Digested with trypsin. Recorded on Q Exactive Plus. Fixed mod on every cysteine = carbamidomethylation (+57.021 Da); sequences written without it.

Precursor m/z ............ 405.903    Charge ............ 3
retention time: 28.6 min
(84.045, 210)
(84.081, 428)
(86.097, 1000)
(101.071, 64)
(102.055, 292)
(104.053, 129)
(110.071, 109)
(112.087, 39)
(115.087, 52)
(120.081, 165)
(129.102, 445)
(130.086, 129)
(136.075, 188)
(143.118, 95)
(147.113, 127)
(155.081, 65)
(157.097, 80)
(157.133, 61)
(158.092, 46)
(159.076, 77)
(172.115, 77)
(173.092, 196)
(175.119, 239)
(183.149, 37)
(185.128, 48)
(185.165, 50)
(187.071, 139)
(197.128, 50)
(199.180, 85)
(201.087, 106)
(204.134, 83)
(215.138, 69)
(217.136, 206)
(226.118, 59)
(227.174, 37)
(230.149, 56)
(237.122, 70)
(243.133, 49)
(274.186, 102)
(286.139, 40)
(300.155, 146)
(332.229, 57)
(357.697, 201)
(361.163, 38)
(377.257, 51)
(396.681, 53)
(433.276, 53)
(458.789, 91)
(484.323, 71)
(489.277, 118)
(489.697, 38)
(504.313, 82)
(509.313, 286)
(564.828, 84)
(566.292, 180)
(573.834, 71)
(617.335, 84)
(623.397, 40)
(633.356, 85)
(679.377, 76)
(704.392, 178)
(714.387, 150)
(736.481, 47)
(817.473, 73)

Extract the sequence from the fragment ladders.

The 3+ precursor ion, m/z 405.903, has neutral mass 1214.687 Da.

y ladder (C-terminus first), start = water + proton (19.018):
y1 147.113: +128.095 = K
y2 204.134: +57.021 = G
y3 332.229: +128.095 = K
y4 433.276: +101.047 = T
y5 504.313: +71.037 = A
y6 633.356: +129.043 = E
y7 704.392: +71.036 = A
y8 817.473: +113.081 = L/I
Gap from the last y ion to MH+: 398.22 = an unresolved gap

Here is the b series, read from the N-terminus and starting from a proton (1.007):
b(n) 157.097: +156.090 = tentatively R, or G + V, order unknown
b(n) 286.139: +129.042 = E

Joining the ladders at b 286.139 and y 817.473: 113.09 = L/I

Result: [gap 156.090]ELLAEATKGK, incomplete where a mass is shown. Read L as L or I.

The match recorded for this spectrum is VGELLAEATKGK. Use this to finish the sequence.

156.090: VG, 156.090 by calculation
The peptide's calculated mass is 1214.687 Da.

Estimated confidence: 0.99
Explained peaks: 86.097 [imm. L/I], 129.102 [a2], 84.081 [imm. K-17], 102.055 [imm. E], 84.045 [imm. E-18], 704.392 [y7], 300.155 [int GEL], 130.086 [y1-17], 147.113 [y1], 633.356 [y6], 204.134 [y2], 504.313 [y5], 157.097 [b2], 817.473 [y8], 332.229 [y3], 433.276 [y4], 286.139 [b3]